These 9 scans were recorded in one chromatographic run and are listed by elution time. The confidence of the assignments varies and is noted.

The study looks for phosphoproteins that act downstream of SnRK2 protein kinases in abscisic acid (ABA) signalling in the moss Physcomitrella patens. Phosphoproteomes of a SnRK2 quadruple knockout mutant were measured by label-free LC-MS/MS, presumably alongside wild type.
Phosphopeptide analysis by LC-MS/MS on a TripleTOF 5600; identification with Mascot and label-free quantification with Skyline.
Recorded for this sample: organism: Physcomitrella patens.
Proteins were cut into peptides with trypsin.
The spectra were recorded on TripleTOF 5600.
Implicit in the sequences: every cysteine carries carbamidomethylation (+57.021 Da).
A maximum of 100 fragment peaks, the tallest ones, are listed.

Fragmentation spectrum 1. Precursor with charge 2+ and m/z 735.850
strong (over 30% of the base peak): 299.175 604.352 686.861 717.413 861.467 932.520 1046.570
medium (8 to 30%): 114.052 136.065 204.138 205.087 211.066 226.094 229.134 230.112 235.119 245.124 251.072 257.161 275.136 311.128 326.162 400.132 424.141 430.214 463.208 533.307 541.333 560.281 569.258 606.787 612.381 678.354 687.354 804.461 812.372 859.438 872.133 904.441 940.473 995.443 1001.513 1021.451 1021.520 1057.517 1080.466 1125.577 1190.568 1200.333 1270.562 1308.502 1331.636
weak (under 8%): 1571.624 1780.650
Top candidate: S[+79.9663]VSANAGSIAASTVR - 0.80; or SVS[+79.9663]ANAGSIAASTVR - 0.15
The site of the modification is ambiguous.
Annotation for the leading candidate: AAS internal 230.112; y2-NH3 257.161; y5 533.307; b7-H3PO4 569.258; y6 604.352; p-H3PO4++ 686.861; y7 717.413; y8 804.461; y9 861.467; y10 932.520; y11 1046.570

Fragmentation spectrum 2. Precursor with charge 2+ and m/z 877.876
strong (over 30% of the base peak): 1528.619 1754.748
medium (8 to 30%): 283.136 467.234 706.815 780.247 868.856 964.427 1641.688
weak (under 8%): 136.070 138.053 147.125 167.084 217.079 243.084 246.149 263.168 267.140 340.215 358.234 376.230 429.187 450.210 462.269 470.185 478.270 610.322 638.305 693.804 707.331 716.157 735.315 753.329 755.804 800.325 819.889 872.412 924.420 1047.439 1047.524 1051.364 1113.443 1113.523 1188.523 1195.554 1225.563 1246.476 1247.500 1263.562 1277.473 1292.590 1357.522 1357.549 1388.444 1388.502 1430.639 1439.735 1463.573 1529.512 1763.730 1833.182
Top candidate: [+42.0106]-ALPGQTT[+79.9663]PDNCPSFK - 0.98
Explained intensity: 55%; Bond coverage: 7 of 14; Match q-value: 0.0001; Order not shown by the fragments: P3-Q5, P8-N10, P12-K15
Annotation: y4 478.270; b6 610.322; y5 638.305; y6-NH3 735.315; y13-H2O++ 755.804; p-H2O++ 868.856; y8 964.427; y9-H3PO4 1047.439; y10 1246.476; b11 1277.473; b12-NH3 1357.522; y13-H3PO4 1430.639; y13 1528.619; y14 1641.688; p 1754.748

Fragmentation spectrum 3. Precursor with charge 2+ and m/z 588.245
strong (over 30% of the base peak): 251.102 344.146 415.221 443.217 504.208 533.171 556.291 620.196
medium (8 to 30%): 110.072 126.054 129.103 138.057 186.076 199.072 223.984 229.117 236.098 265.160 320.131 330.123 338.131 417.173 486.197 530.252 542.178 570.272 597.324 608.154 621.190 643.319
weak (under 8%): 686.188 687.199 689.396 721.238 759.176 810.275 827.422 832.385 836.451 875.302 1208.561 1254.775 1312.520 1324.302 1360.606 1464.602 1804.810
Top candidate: IDDVISPSS[+79.9663]Y - 0.90; or IDDVISPSSY[+79.9663] - 0.05
The site of the modification is ambiguous.
Explained intensity: 55%; Bond coverage: 6 of 9; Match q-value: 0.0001; Order not shown by the fragments: I1-D2, P7-S8, S9-Y10
Annotation for the leading candidate: b2 229.117; y2-H3PO4 251.102; y3-H3PO4 338.131; b3 344.146; a4 415.221; b4 443.217; y4 533.171; b5 556.291; y5 620.196; b6 643.319; b8 827.422

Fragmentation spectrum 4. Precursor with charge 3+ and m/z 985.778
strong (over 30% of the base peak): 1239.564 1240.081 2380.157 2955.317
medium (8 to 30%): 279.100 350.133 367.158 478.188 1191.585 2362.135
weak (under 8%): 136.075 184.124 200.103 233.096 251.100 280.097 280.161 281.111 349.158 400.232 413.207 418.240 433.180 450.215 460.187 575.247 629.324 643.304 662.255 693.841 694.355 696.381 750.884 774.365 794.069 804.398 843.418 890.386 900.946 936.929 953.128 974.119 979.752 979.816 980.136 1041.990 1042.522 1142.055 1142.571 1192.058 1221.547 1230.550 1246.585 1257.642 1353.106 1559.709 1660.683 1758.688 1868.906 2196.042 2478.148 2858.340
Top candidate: YDAQPSLDVS[+79.9663]NGEIEPAERPAWSSTR - 0.90
Explained intensity: 66%; Bond coverage: 9 of 25; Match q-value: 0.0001; Order not shown by the fragments: Y1-D2, S6-D8, V9-N11, G12-I14, P16-R19, P20-R26
Annotation: imm Y 136.075; AQ internal 200.103; a2 251.100; b2 279.100; b3 350.133; b4-H2O 460.187; b4 478.188; b5 575.247; y11++ 629.324; y12++ 693.841; y7 804.398; y15++ 843.418; b8 890.386; p-H3PO4+++ 953.128; y19-H3PO4++ 1041.990; y21-H3PO4++ 1142.055; y10-H2O 1142.571; y22-H2O++ 1230.550; y22++ 1239.564; y11 1257.642; y17-H3PO4 1868.906; y20-H3PO4 2196.042; y22-H3PO4 2380.157; y22 2478.148; p 2955.317

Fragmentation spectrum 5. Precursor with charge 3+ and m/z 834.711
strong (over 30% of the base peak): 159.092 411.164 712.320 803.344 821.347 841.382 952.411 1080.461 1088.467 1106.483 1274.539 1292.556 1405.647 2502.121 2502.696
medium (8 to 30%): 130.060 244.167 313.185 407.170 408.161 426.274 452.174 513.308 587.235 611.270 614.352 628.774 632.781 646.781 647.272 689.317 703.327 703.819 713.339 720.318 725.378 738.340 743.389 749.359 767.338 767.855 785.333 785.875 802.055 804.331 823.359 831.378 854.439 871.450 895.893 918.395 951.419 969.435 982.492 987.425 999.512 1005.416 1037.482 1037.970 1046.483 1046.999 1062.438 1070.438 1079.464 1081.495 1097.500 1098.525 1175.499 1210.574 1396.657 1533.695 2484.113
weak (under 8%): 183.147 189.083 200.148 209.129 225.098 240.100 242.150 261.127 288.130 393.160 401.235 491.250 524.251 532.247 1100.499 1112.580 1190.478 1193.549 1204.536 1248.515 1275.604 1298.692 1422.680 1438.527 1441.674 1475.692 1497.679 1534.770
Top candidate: TSFSHSSSPSTWLQQETSIS[+79.9663]PK - 0.99
Explained intensity: 72%; Bond coverage: 15 of 21; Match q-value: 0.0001; Order not shown by the fragments: T1-S2, F3-S6, P21-K22
Annotation: imm W 159.092; b2 189.083; SH internal 225.098; LQ internal 242.150; y2 244.167; y3-H3PO4 313.185; y3-H2O 393.160; y3 411.164; y4-H3PO4 426.274; y5-H3PO4 513.308; y4 524.251; y5 611.270; y6-H3PO4 614.352; b12++ 646.781; b6 647.272; b13++ 703.327; y6 712.320; y7-H3PO4 743.389; y12++ 749.359; b14++ 767.338; p-H3PO4+++ 802.055; b8-H2O 803.344; b8 821.347; y7-H2O 823.359; b15++ 831.378; y7 841.382; y8-H3PO4 871.450; b16++ 895.893; b9 918.395; y8-H2O 951.419; y8-NH3 952.411; y8 969.435; b10-H2O 987.425; y9-H3PO4 999.512; b10 1005.416; b19-H2O++ 1037.482; b19-NH3++ 1037.970; b19++ 1046.483; y9-H2O 1079.464; y9-NH3 1080.461; b11-H2O 1088.467; y9 1097.500; b11 1106.483; y10-H3PO4 1112.580; y10-NH3 1193.549; y10 1210.574; b12-H2O 1274.539; b12 1292.556; y11-H3PO4 1298.692; y11 1396.657; b13 1405.647; y12 1497.679; b14 1533.695; p 2502.121

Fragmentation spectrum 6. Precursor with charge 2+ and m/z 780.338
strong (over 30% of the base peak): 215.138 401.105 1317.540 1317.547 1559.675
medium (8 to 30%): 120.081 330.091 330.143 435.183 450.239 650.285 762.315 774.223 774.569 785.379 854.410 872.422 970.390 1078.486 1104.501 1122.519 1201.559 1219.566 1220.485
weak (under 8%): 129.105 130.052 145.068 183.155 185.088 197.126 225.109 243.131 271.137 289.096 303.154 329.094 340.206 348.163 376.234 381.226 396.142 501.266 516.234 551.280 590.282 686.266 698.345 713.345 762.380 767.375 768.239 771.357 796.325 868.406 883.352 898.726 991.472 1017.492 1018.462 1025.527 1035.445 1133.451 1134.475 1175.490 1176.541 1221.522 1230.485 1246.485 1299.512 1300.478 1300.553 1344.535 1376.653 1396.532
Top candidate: EIPSYSSFTSFS[+79.9663]K - 0.65; or EIPSYSSFTS[+79.9663]FSK - 0.30
The site of the modification is ambiguous.
Annotation for the leading candidate: imm F 120.081; a2 215.138; b2 243.131; PSYS internal 435.183; y4-H3PO4 450.239; y5-H3PO4 551.280; b5 590.282; y6-H3PO4 698.345; y7-H3PO4 785.379; y6 796.325; y8-H3PO4 872.422; y7 883.352; y8 970.390; y10-H3PO4 1122.519; y9 1133.451; y11-H3PO4 1219.566; y10 1220.485; y11-H2O 1299.512; y11 1317.540

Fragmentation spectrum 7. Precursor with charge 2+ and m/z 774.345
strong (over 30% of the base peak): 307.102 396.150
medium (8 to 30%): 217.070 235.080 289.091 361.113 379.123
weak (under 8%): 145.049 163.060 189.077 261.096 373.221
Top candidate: TS[+79.9663]LEEVAM[+15.9949]AFPTR - 0.30; or T[+79.9663]SLEEVAM[+15.9949]AFPTR - 0.15; or TSLEEVAM[+15.9949]AFPT[+79.9663]R - 0.15; or anything else - 0.40
The site of the modification is ambiguous.
Annotation for the leading candidate: y3 373.221

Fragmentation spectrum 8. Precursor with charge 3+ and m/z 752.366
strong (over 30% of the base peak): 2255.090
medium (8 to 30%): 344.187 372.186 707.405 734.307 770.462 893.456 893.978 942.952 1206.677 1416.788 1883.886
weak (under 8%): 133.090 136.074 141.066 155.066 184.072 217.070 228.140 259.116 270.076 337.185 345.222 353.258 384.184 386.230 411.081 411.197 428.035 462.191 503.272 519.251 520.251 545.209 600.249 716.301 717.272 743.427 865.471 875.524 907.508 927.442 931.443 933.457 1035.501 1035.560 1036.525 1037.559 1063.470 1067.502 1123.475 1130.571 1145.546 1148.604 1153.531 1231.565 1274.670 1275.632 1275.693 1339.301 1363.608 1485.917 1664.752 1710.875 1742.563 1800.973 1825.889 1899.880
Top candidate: SGGGLGGADS[+79.9663]PLGLEHGGTPLGIR - 0.85; or anything else - 0.15
Explained intensity: 20%; Bond coverage: 4 of 23; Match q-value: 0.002; Order not shown by the fragments: S1-L5, G6-S10, P11-E15, H16-L21, G22-R24
Annotation: b3-H2O 184.072; y3 345.222; b5 372.186; b6-H2O 411.197; b16-H2O++ 734.307; y19-H3PO4++ 893.456; y9 907.508; y19-H2O++ 933.457; y14 1416.788; y19 1883.886

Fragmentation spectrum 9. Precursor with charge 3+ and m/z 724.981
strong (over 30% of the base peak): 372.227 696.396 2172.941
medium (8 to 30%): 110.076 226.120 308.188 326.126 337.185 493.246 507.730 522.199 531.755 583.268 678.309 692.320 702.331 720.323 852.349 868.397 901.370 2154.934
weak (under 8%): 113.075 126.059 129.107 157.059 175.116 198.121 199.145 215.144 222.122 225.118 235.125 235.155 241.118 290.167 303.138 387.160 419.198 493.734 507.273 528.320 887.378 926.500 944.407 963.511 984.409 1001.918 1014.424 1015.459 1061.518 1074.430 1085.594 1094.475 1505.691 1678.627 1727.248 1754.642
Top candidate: GLHSGMHPGS[+79.9663]APTS[+79.9663]PAGVPQK - 0.75; or GLHSGMHPGS[+79.9663]APT[+79.9663]SPAGVPQK - 0.10; or GLHSGMHPGSAPT[+79.9663]S[+79.9663]PAGVPQK - 0.05
The site of the modification is ambiguous.
Annotation for the leading candidate: PAG internal 226.120; b3-H2O 290.167; y3 372.227; b11-H3PO4++ 507.730; y5 528.320; b6 583.268; y14-H3PO4++ 678.309; p-H3PO4+++ 692.320; y7 696.396; b7-H2O 702.331; b7 720.323; y16-H2O++ 852.349; b18++ 901.370; y10-H3PO4 963.511; y19++ 1001.918; y10 1061.518; p 2172.941